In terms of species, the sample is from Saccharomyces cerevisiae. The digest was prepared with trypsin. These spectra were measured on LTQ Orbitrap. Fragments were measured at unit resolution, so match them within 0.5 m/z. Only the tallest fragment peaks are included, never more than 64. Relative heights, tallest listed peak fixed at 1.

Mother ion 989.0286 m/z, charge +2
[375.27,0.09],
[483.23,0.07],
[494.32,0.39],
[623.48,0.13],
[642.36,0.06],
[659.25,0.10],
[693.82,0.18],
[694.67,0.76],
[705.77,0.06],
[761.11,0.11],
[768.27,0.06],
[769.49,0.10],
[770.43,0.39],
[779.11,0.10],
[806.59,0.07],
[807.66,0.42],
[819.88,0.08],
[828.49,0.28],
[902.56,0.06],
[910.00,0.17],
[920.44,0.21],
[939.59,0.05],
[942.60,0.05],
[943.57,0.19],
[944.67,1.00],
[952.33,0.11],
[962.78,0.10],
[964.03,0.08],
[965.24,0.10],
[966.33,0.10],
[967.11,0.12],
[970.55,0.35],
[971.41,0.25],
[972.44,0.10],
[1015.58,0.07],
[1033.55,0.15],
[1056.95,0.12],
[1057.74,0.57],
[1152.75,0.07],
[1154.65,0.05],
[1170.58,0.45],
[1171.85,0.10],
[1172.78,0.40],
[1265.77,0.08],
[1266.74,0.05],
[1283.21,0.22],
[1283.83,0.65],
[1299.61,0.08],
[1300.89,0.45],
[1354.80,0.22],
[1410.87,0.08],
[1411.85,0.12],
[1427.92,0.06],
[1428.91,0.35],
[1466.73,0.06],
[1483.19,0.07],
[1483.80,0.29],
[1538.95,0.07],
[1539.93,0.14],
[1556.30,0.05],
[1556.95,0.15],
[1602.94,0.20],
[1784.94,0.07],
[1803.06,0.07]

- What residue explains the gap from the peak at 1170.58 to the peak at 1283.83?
  The step is 113.25; leucine or isoleucine (L/I) has residue mass 113.08 and matches it.

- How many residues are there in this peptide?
  Its length is 17 residues.

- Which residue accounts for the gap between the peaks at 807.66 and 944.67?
  Delta = 137.01; match: histidine (H) (residue mass 137.06).

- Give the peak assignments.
  y4 (494.32), y5 (623.48), y6 (694.67), y13++ (779.11), y7 (807.66), y14++ (828.49), b8-H2O (902.56), y15++ (910.00), b8 (920.44), y8 (944.67), b9-H2O (1015.58), b9 (1033.55), y9 (1057.74), b10-H2O (1152.75), y10-H2O (1154.65), b10 (1170.58), y10 (1172.78), b11-H2O (1265.77), b11 (1283.83), y11 (1300.89), b12 (1354.80), y12-H2O (1410.87), y12-NH3 (1411.85), y12 (1428.91), b13-NH3 (1466.73), b13 (1483.80), y13-H2O (1538.95), y13-NH3 (1539.93), y13 (1556.95)

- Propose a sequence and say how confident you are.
  1. TGYVQQQDIHIAELTVR[+6.0201]	firm, 99%

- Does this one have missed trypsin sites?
  The peptide contains none.

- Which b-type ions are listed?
  b8, b9, b10, b11, b12 and b13.